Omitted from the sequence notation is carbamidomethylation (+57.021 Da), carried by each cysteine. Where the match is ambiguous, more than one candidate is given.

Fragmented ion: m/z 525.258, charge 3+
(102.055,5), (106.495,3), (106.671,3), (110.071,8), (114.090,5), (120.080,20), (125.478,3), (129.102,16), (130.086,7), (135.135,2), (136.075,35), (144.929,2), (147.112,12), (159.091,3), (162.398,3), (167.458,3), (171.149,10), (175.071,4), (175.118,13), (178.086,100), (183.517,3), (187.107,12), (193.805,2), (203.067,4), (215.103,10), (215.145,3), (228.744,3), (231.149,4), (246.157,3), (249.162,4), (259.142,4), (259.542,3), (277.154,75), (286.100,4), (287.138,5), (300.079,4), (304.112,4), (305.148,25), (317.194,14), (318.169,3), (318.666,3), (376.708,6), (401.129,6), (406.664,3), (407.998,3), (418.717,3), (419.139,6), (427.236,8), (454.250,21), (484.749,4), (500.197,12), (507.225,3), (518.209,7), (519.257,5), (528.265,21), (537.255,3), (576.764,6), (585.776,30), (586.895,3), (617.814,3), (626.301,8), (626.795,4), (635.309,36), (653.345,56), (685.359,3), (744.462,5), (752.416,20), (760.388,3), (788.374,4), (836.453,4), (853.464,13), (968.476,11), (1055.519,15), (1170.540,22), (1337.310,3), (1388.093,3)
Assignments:
* 175.118 = y1
* 246.157 = y2
* 317.194 = y3
* 454.250 = y4
* 653.345 = y6
* 752.416 = y7
* 376.708 = y7 2+
* 853.464 = y8
* 427.236 = y8 2+
* 968.476 = y9
* 484.749 = y9 2+
* 1055.519 = y10
* 528.265 = y10 2+
* 1170.540 = y11
* 585.776 = y11 2+
* 635.309 = y12 2+
* 305.148 = b2
* 318.666 = y6-NH3 2+
* 836.453 = y8-NH3
* 418.717 = y8-NH3 2+
* 576.764 = y11-H2O 2+
* 626.301 = y12-H2O 2+
* 626.795 = y12-NH3 2+
* 287.138 = b2-H2O
* 178.086 = a1
* 277.154 = a2
* 519.257 = p-H2O 3+
* 175.071 = internal DS-CO
* 187.107 = internal VD-CO
* 203.067 = internal DS
* 215.103 = internal VD
* 286.100 = internal SDT-H2O
* 304.112 = internal SDT
* 419.139 = internal DSDT
* 110.071 = immonium H
* 136.075 = immonium Y
Candidates: {"[Acetyl]-YVVDSDTVQAHAAR": "almost certain, 99%"}
Mods: acetylation on the N-terminus
Theoretical neutral mass: 1572.7532 Da
Protein's organism: Homo sapiens
Residues the ladder does not order: Y1-V2, Q9-A10

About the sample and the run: This one is from Homo sapiens. Proteolysis was carried out with trypsin. The data were collected using HCD fragmentation.